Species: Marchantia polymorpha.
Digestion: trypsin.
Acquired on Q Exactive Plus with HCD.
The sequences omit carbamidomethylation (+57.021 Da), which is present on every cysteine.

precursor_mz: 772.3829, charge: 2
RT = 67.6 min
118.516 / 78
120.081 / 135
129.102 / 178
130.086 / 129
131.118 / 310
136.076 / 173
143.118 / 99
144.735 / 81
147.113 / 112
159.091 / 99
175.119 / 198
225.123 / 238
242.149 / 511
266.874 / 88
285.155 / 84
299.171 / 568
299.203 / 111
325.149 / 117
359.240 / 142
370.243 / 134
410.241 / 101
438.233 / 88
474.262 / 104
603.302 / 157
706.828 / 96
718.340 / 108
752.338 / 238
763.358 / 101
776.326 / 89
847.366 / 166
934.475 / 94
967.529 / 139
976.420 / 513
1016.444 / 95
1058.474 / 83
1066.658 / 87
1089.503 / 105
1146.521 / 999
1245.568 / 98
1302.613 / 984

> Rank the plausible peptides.
1. LQGVGLEEDEDLAR (99%)

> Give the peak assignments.
175.119 → y1+
225.123 → b2-NH3+
242.149 → b2+
285.155 → int(QGV)
299.171 → b3+
359.240 → y3+
438.233 → b5-NH3+
474.262 → y4+
603.302 → y5+
706.828 → y13-H2O++
718.340 → y6+
976.420 → y8+
1089.503 → y9+
1146.521 → y10+
1302.613 → y12+

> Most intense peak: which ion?
At m/z 1146.521 the ion is y10+, which denotes the last 10 residues (GLEEDEDLAR), charge 1+.

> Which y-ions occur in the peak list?
y1, y3, y4, y5, y6, y8, y9, y10 and y12.

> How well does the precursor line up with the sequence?
The calculated m/z comes out at 772.3836, for an error of -0.9 ppm.